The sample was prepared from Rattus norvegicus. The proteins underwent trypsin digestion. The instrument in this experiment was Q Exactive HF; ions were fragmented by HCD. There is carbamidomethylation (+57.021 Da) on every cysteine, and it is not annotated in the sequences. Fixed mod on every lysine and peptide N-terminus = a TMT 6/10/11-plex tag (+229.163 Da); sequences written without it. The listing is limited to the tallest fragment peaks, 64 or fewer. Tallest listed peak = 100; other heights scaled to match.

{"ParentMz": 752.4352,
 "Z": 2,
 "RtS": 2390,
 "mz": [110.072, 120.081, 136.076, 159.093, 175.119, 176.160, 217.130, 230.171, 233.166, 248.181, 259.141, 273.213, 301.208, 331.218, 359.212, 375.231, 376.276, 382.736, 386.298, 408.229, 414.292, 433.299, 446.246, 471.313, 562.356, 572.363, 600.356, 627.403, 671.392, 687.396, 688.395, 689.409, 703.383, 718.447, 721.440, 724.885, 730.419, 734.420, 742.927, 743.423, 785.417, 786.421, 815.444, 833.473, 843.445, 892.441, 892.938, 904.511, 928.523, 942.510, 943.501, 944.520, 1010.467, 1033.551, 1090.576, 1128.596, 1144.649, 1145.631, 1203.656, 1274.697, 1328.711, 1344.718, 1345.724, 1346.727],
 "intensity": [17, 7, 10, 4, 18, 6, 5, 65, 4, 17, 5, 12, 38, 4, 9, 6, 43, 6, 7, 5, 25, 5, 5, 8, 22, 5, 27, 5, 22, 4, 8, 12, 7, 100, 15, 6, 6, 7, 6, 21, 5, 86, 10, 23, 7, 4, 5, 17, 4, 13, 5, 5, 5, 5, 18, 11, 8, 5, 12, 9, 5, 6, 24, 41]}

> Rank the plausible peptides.
ALGEAN[Deamidated]GVWK
Confidence: near certain, 99%

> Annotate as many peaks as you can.
718.45 = y4, 786.42 = b6, 230.17 = whole tag, 376.28 = y1, 301.21 = b1, 600.36 = b4, 414.29 = b2, 833.47 = y5, 562.36 = y2, 671.39 = b5, 743.42 = precursor-18^2, 1090.58 = y8, 904.51 = y6, 942.51 = b8, 273.21 = a1, 1203.66 = y9, 1128.60 = b9, 815.44 = a7, 471.31 = b3, 843.45 = b7, 386.30 = a2, 572.36 = a4, 1033.55 = y7, 159.09 = imm(W)